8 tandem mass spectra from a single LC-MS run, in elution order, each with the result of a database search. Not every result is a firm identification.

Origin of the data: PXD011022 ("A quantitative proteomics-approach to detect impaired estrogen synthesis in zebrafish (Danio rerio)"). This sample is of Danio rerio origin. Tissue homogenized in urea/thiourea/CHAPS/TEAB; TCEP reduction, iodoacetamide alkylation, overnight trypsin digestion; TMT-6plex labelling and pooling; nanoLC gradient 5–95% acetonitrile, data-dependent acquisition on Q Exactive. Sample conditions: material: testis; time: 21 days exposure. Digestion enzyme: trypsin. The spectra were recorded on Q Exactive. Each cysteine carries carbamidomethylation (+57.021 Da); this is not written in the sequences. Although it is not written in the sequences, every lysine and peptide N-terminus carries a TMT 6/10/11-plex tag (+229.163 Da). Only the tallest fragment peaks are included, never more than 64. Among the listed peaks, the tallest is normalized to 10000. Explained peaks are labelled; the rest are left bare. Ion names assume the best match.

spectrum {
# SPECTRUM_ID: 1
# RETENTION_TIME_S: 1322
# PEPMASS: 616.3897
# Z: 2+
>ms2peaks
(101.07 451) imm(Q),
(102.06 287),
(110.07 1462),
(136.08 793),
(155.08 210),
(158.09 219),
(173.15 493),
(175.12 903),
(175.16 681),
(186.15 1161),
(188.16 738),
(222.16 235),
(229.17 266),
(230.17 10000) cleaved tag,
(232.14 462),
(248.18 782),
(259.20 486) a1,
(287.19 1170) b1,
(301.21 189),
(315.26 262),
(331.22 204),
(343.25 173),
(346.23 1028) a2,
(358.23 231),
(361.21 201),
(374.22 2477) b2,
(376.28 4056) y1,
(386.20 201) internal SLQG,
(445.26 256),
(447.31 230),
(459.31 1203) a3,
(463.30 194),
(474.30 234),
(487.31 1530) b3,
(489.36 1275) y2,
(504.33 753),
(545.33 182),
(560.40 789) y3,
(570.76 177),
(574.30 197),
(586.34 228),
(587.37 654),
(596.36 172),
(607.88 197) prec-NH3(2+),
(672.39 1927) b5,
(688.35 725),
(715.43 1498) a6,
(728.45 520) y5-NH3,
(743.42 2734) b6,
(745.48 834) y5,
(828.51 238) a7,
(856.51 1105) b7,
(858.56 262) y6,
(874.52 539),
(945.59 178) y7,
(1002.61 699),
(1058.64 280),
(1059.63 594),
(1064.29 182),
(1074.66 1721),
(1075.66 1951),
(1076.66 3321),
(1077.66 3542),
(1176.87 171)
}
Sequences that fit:
#1 GSLQGALK: very high

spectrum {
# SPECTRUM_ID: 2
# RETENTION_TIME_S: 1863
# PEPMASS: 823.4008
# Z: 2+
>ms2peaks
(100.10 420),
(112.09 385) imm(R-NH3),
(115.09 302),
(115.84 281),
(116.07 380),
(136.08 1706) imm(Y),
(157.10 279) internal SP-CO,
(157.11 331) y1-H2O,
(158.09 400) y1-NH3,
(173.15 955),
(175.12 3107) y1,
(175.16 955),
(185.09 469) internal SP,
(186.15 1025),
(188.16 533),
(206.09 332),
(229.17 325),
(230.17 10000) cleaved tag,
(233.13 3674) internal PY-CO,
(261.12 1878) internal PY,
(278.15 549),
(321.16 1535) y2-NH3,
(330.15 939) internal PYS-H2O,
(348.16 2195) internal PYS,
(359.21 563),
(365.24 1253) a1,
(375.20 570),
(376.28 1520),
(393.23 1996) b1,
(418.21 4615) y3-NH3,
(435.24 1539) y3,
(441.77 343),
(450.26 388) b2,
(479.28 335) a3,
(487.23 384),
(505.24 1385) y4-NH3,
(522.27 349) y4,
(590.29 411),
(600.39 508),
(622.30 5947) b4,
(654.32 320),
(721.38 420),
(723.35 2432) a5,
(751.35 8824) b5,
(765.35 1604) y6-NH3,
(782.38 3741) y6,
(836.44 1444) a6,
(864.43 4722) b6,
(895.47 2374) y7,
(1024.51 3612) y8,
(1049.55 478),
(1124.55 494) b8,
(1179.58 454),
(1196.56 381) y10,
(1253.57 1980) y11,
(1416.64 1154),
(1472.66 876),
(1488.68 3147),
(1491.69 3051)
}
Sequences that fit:
#1 YGGDEIPYSPYR: very high

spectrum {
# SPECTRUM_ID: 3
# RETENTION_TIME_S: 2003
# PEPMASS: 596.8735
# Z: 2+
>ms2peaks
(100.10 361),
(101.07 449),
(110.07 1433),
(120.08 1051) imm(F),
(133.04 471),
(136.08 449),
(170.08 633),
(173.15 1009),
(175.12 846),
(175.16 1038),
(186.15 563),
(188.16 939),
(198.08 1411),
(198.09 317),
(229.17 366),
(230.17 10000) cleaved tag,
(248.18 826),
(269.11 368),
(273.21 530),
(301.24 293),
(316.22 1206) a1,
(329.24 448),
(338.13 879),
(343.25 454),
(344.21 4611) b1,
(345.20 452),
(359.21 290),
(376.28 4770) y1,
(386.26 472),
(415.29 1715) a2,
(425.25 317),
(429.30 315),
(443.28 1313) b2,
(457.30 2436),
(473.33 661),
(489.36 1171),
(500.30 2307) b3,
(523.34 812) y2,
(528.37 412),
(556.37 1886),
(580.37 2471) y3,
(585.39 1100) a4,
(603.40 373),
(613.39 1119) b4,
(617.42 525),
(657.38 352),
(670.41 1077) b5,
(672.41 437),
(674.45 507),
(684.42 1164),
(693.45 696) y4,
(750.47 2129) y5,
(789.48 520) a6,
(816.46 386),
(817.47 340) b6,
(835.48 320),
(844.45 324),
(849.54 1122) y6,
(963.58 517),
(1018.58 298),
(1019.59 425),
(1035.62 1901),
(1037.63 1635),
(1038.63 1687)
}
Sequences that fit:
#1 NVGLGFK: very high
Apparently also in the isolation window: VGAVQCLGGTGALK [z=3] - b2 386.26, b3 457.30, y2 489.36, b4 556.37, y4 617.42, b5 684.42, b6 844.45

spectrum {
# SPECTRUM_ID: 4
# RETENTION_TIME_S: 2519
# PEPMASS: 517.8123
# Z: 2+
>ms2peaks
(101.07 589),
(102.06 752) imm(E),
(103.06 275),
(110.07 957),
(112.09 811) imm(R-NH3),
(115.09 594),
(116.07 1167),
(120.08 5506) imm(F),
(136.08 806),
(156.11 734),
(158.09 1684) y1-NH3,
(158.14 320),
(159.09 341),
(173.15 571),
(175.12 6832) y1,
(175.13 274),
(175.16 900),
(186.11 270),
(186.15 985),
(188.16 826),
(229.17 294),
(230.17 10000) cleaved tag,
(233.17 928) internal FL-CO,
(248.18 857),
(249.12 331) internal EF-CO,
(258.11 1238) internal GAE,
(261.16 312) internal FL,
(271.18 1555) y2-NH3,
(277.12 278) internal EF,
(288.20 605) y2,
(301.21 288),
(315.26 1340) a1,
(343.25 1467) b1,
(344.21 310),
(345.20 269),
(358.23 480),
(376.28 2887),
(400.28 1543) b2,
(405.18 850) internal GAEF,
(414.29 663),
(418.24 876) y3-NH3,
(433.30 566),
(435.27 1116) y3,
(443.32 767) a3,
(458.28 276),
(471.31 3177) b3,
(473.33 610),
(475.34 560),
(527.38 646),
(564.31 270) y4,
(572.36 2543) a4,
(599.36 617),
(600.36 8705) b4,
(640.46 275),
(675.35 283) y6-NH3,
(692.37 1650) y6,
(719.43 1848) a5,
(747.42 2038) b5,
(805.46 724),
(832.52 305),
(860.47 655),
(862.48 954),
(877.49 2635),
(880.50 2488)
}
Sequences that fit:
#1 IGAEFLR: very high

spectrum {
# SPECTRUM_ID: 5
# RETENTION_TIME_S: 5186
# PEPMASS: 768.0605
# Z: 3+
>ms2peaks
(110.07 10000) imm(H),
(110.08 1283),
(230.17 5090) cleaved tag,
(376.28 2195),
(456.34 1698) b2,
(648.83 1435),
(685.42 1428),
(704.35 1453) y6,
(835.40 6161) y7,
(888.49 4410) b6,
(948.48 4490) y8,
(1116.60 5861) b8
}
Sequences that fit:
#1 ILSESEIDTHLMALTERD: high

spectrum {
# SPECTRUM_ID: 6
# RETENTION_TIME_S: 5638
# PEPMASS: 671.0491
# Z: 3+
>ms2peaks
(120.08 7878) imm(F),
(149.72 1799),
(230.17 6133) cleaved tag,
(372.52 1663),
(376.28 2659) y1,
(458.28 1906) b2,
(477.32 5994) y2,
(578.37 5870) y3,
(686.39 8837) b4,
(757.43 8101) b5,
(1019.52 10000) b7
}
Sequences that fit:
#1 EVLDAFDISTITTK: very high

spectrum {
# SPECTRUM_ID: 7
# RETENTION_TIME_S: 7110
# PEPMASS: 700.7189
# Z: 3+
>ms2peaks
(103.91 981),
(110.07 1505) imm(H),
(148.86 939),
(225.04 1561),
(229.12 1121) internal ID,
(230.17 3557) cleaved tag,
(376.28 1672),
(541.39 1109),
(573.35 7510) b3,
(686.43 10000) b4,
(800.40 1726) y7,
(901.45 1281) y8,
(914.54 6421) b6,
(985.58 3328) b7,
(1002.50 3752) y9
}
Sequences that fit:
#1 ITEIIDAITTTATSHQR: high

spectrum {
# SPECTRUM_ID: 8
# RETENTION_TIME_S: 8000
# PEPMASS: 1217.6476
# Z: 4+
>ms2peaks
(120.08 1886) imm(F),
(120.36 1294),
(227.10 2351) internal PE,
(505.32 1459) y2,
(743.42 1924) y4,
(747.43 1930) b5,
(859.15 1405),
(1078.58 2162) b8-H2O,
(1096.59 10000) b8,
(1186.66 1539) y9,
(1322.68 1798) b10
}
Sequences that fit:
#1 FLAGEFTTPEFIQTLVIALQMVTADIETIQMTASLATHEK: low